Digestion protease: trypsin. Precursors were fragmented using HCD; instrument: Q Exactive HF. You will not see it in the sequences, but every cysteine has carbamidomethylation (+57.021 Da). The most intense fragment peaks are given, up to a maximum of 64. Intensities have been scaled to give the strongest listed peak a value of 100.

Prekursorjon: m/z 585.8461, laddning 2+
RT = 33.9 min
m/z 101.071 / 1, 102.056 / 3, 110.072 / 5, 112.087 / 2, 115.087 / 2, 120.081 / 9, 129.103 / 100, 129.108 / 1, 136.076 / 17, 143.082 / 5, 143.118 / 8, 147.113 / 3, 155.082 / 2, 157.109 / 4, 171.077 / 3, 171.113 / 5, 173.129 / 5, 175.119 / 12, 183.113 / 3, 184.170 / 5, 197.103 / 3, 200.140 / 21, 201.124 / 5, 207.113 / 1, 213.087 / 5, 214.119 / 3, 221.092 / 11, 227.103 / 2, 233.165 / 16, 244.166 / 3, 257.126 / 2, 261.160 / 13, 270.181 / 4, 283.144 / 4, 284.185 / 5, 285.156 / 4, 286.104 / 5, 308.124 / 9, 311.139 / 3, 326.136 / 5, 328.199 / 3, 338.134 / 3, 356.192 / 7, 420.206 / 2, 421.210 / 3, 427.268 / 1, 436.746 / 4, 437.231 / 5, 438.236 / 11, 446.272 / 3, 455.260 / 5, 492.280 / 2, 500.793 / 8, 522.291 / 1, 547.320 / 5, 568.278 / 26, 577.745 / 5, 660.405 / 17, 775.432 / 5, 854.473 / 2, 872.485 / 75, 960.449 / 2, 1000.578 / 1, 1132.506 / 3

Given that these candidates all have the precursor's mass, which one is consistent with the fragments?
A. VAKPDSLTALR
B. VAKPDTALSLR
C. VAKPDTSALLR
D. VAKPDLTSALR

D fits best.

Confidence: confident, 99%
Labelled peaks:
R-NH3 immonium	112.09
a2	143.12
y1-H2O	157.11
b2	171.11
y1	175.12
y8²⁺	436.75
y4	446.27
y9-NH3²⁺	492.28
y9²⁺	500.79
y5	547.32
y6	660.41
y7	775.43
y8-H2O	854.47
y8	872.49
y9	1000.58